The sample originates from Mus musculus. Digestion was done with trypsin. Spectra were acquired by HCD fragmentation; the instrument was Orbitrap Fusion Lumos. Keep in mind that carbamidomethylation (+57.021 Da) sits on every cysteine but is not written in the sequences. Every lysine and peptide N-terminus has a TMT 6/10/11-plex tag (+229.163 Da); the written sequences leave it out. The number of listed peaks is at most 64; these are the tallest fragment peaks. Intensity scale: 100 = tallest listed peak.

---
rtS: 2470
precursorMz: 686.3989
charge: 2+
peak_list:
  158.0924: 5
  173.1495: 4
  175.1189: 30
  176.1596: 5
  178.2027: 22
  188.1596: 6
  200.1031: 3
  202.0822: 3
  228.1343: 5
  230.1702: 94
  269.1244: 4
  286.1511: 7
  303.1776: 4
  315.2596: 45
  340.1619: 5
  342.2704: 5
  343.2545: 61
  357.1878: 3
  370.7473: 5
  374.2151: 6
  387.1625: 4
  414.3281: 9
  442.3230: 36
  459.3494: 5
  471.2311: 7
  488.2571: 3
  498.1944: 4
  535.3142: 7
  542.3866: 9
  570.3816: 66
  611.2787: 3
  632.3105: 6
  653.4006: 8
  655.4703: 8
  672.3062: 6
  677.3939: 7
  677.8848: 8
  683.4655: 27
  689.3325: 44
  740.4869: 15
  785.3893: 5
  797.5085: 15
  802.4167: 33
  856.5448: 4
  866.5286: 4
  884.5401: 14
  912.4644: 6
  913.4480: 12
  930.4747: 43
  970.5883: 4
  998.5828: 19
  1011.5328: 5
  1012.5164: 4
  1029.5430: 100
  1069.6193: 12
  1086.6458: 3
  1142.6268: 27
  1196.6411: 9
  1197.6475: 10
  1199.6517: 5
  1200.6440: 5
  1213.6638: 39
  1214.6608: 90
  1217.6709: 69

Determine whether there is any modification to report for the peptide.
None to report.

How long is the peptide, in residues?
Residues: 11.

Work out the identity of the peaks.
175.1189 (y1), 303.1776 (y2), 374.2151 (y3), 488.2571 (y4), 632.3105 (y6), 689.3325 (y7), 802.4167 (y8), 930.4747 (y9), 1029.5430 (y10), 343.2545 (b1), 442.3230 (b2), 570.3816 (b3), 683.4655 (b4), 740.4869 (b5), 797.5085 (b6), 884.5401 (b7), 998.5828 (b8), 1069.6193 (b9), 158.0924 (y1-17), 286.1511 (y2-17), 357.1878 (y3-17), 471.2311 (y4-17), 672.3062 (y7-17), 785.3893 (y8-17), 912.4644 (y9-18), 913.4480 (y9-17), 1011.5328 (y10-18), 1012.5164 (y10-17), 866.5286 (b7-18), 315.2596 (a1), 414.3281 (a2), 542.3866 (a3), 655.4703 (a4), 856.5448 (a7), 970.5883 (a8), 677.3939 (parent-18^2), 677.8848 (parent-17^2), 200.1031 (int AQ), 202.0822 (int SN), 228.1343 (int VQ), 230.1702 (whole tag)

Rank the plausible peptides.
IVQIGGSNAQR (0.99)

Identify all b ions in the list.
b1, b2, b3, b4, b5, b6, b7, b8 and b9.

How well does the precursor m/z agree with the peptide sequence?
From the calculated m/z, 686.3989, an error of 0.0 ppm follows.